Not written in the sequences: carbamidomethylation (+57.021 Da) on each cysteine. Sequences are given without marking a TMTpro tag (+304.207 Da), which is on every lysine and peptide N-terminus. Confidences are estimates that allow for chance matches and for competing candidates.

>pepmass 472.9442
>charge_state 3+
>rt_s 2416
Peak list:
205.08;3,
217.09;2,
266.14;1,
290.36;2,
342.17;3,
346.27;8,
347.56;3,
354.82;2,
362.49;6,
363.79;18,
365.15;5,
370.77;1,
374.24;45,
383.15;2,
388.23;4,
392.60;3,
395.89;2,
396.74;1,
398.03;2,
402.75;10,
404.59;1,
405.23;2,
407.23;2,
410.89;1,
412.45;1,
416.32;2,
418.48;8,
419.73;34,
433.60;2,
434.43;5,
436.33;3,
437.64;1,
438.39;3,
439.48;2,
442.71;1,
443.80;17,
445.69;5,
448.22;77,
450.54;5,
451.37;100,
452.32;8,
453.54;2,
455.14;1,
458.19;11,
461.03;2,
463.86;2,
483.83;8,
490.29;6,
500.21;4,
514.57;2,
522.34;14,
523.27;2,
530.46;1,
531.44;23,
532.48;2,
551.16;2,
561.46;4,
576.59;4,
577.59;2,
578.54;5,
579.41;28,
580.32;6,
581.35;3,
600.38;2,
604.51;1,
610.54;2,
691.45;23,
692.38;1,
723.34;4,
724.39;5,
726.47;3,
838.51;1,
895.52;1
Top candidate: IICM(ox)GAK [firm, 99%]
Mods: oxidation on M4; Elemental formula: C49[13C]14H111N11[15N]4O16S2; Monoisotopic mass: 1415.8126 Da; Error: -1.3 ppm; From protein: Gamma-glutamylcyclotransferase (GGCT, O75223); Location: 142-148; Protein's organism: Homo sapiens; Observed mass: 1415.811 Da
What each peak is:
y1 451.37
y2 522.34
y3 579.41
y4 726.47
y4++ 363.79
y5++ 443.80
y6++ 500.21
b1 418.48
b2 531.44
b3 691.45
b3++ 346.27
b4 838.51
b4++ 419.73
b5 895.52
b5++ 448.22
b6++ 483.83
y3-H2O 561.46
y1 isotope 452.32
y2 isotope 523.27
b2 isotope 532.48
y3 isotope 580.32
b3 isotope 692.38

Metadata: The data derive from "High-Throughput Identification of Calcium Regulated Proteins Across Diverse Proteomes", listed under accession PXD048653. Sample from Homo sapiens. Protein digestion was performed with trypsin. Note that the data were acquired on Orbitrap Eclipse with CID fragmentation. Fragments were measured at unit resolution, so match them within 0.5 m/z.